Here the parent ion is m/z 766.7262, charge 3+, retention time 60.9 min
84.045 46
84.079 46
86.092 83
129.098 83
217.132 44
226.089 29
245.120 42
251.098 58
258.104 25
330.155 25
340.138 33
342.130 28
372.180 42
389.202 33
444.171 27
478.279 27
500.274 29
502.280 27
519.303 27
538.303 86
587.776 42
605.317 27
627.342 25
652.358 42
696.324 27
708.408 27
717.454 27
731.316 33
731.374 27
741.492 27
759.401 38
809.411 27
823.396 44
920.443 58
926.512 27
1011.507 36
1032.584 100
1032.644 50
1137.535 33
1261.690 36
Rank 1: DYKPYGVAQDEPAVLNPFFK - probable
Mods: none
Precursor mass error: +8.7 ppm
Cleavages seen: 5 of 19
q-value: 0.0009
Peaks accounted for:
y4	538.303
y5	652.358
y9	1032.584
b7	823.396
b10	1137.535
b17-H2O++	920.443
a2	251.098
internal DEP	342.130
internal AQDE	444.171
Imm-E-H2O	84.045
Imm-K-NH3	84.079

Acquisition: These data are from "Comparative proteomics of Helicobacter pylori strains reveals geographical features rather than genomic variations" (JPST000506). Sample details: organism: Helicobacter pylori. Protease: trypsin.